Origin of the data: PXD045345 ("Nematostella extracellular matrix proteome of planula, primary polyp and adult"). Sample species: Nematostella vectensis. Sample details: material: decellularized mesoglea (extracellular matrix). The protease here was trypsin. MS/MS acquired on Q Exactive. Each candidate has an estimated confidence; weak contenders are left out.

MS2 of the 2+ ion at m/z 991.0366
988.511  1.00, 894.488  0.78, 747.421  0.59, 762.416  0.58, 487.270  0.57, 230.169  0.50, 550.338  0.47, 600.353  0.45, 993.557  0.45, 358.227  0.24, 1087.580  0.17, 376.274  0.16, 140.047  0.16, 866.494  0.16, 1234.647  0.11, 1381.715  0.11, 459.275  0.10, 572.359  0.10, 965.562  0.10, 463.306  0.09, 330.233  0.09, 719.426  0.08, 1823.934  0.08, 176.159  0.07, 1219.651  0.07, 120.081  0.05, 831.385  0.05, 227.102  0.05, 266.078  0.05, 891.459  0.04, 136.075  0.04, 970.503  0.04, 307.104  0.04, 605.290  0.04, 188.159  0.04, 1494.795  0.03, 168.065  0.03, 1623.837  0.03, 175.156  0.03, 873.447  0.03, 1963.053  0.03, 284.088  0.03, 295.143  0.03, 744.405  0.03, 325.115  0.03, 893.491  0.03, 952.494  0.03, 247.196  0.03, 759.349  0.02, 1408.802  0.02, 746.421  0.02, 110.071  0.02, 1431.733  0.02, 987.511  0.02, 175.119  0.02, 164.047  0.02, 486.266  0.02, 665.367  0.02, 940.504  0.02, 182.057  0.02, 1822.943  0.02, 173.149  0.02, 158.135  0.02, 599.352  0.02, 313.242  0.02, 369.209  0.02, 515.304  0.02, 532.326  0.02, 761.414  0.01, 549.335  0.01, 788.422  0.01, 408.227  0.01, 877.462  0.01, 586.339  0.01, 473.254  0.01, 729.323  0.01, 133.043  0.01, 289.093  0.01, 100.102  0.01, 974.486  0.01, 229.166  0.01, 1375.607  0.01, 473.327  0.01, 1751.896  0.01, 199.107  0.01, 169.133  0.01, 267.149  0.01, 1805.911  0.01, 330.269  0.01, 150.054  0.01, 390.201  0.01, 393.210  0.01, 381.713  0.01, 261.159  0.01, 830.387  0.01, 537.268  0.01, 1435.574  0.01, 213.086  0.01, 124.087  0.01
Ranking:
#1 (+229.16)-QEIFFVPEPDSSK(+229.16), 99%
Modifications: a TMT 6/10/11-plex tag on the N-terminus and a TMT 6/10/11-plex tag on K13 | Backbone bonds with an ion: 12 of 12 | Protein match: Dolichyl-diphosphooligosaccharide--protein glycosyltransferase subunit 2 (NEMVEDRAFT_v1g245416, A7SI16) | Position in protein: 465-477 | Organism: Nematostella vectensis | Observed mass: 1980.059 Da | Order not shown by the fragments: none
Peak labels: 120.081 [immonium F], 199.107 [int PE-CO], 213.086 [int PD], 227.102 [int PE], 230.169 [intact tag], 261.159 [int IF], 267.149 [int FF-CO], 295.143 [int FF], 330.233 [a1+], 358.227 [b1+], 376.274 [y1+], 390.201 [int EIF], 408.227 [int IFF], 459.275 [a2+], 463.306 [y2+], 487.270 [b2+], 532.326 [y3-H2O+], 537.268 [int EIFF], 550.338 [y3+], 572.359 [a3+], 600.353 [b3+], 665.367 [y4+], 719.426 [a4+], 744.405 [y5-H2O+], 747.421 [b4+], 762.416 [y5+], 866.494 [a5+], 873.447 [y6-H2O+], 877.462 [b5-NH3+], 891.459 [y6+], 894.488 [b5+], 965.562 [a6+], 970.503 [y7-H2O+], 988.511 [y7+], 993.557 [b6+], 1087.580 [y8+], 1219.651 [b8+], 1234.647 [y9+], 1381.715 [y10+], 1431.733 [b10+], 1494.795 [y11+], 1623.837 [y12+]